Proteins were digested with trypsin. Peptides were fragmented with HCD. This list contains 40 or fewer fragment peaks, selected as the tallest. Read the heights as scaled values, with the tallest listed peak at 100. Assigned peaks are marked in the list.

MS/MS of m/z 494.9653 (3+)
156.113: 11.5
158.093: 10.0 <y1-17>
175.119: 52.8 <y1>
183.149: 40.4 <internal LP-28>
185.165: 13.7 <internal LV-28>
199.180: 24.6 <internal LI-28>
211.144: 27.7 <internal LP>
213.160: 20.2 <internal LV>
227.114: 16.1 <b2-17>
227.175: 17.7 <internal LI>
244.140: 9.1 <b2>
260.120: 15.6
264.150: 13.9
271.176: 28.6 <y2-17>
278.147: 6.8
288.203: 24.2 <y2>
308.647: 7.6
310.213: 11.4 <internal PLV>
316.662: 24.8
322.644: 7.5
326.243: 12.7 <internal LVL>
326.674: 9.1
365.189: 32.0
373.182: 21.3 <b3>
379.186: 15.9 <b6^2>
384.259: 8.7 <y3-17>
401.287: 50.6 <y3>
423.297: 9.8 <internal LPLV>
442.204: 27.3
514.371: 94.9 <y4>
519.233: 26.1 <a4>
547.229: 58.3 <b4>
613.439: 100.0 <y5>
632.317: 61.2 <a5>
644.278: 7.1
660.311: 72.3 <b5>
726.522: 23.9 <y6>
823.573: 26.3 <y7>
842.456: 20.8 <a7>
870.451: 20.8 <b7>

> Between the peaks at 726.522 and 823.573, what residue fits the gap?
Difference 97.051, in line with proline (P) (residue mass 97.053).

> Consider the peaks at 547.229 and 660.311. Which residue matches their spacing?
Between the peaks lies a gap of 113.082, matching leucine or isoleucine (L/I), for which the residue mass is 113.084.

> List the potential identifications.
SREC(pam)LPLVLIIR (very likely, 90%)

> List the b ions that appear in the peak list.
b2, b3, b4, b5, b6 and b7.

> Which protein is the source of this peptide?
Small ribosomal subunit protein eS4z (RPS4A, Q93VH9), residues 38 to 49; it is shared, with other genes numbering 9.

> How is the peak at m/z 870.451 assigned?
m/z 870.451 = b7; the first 7 residues (SRECLPL), charge 1+.